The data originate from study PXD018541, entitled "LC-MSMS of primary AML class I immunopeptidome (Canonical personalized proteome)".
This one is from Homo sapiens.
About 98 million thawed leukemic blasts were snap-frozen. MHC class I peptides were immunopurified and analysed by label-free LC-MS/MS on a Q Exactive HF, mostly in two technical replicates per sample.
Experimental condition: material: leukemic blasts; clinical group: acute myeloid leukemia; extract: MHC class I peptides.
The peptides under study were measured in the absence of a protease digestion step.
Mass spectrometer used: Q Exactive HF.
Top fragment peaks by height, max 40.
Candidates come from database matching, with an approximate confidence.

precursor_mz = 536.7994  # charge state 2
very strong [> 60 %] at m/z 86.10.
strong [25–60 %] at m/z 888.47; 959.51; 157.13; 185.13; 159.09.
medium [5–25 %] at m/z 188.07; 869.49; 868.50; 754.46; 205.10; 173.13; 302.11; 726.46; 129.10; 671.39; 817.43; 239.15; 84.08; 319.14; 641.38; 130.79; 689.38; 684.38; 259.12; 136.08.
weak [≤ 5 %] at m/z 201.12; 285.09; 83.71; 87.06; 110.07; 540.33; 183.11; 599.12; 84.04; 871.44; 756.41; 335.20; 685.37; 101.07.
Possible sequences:
1) IAAQRTINW (0.99)
Monoisotopic mass: 1071.5825 Da; Precursor error: +1.6 ppm; Matched intensity: 72%; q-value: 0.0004; Source protein: E3 ubiquitin-protein ligase UBR4 (UBR4, Q5T4S7); Location: 3282-3290; Organism: Homo sapiens; Measured neutral mass: 1071.584 Da; Order not shown by the fragments: none
Ions assigned: y1 = 205.10; y2 = 319.14; y5 = 689.38; y6 = 817.43; y7 = 888.47; y8 = 959.51; b2 = 185.13; b5 = 540.33; b6 = 641.38; b7 = 754.46; b8 = 868.50; y2-NH3 = 302.11; y7-NH3 = 871.44; a2 = 157.13; a7 = 726.46; immonium Q-NH3 = 84.04; immonium L/I = 86.10; immonium N = 87.06; immonium Q = 101.07; immonium W = 159.09